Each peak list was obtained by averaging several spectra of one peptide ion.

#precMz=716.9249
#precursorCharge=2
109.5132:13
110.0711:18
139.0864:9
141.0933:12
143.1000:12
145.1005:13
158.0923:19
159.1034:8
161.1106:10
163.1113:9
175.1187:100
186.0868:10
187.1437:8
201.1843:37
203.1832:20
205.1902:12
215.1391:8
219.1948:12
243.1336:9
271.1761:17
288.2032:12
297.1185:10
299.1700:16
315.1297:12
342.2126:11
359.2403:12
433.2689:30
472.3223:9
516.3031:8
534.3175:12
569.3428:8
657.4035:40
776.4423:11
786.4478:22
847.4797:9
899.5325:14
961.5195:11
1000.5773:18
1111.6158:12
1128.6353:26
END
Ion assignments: y1 = 175.1187, y2 = 288.2032, y3 = 359.2403, y4 = 472.3223, y6 = 657.4035, y7 = 786.4478, y8 = 899.5325, y9 = 1000.5773, b1 = 433.2689, b2 = 534.3175, b4 = 776.4423, b5 = 847.4797, b6 = 961.5195, y1-NH3 = 158.0923, y2-NH3 = 271.1761, y3-NH3 = 342.2126, y5-NH3 = 569.3428, b2-H2O = 516.3031, internal AN = 186.0868, internal TI-CO = 187.1437, internal TI = 215.1391, internal IE = 243.1336, internal EAN-H2O = 297.1185, internal ANL = 299.1700, internal EAN = 315.1297
Shortlist:
1. [+304.2054]-QTIEANLALR, very high, 99%
Formula: C55[13C]7H109N18[15N]O19; Theoretical neutral mass: 1431.8352 Da; Matched intensity: 66%; Species: Arabidopsis thaliana; Order not fixed by the main ion series: none

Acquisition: Source species: Arabidopsis thaliana. Ion dissociation was performed by HCD.